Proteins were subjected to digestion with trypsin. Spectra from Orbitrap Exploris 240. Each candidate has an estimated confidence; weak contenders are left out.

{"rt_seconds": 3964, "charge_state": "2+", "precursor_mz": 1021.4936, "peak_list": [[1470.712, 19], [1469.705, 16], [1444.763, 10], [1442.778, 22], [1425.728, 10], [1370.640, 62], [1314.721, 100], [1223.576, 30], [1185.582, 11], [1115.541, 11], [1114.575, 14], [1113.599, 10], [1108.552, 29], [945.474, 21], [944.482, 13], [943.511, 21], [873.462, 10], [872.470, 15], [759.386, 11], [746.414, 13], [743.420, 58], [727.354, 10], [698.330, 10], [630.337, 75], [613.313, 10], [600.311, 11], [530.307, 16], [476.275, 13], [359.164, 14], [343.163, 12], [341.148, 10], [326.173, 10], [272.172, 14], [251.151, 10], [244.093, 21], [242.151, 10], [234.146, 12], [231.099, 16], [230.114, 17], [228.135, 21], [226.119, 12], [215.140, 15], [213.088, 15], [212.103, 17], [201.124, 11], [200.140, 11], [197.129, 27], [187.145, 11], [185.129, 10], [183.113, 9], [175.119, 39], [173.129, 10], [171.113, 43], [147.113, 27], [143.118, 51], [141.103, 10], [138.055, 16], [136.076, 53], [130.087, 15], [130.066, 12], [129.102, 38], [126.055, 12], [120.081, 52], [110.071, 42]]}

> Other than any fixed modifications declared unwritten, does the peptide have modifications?
No modification to report.

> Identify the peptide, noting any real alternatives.
LTETQVFDYSDIPNFPR - 0.99

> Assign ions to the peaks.
| m/z | ion |
|---|---|
| 120.081 | imm(F) |
| 136.076 | imm(Y) |
| 175.119 | y1 |
| 187.145 | a2 |
| 197.129 | b2-H2O |
| 215.140 | b2 |
| 272.172 | y2 |
| 326.173 | b3-H2O |
| 613.313 | y5-NH3 |
| 630.337 | y5 |
| 743.420 | y6 |
| 945.474 | y8 |
| 1108.552 | y9 |
| 1223.576 | y10 |
| 1370.640 | y11 |
| 1469.705 | y12 |
| 1470.712 | y12 iso1 |

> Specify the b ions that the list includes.
b2.

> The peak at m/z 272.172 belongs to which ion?
For m/z 272.172, the assignment is y2: the last 2 residues (PR), charge 1+.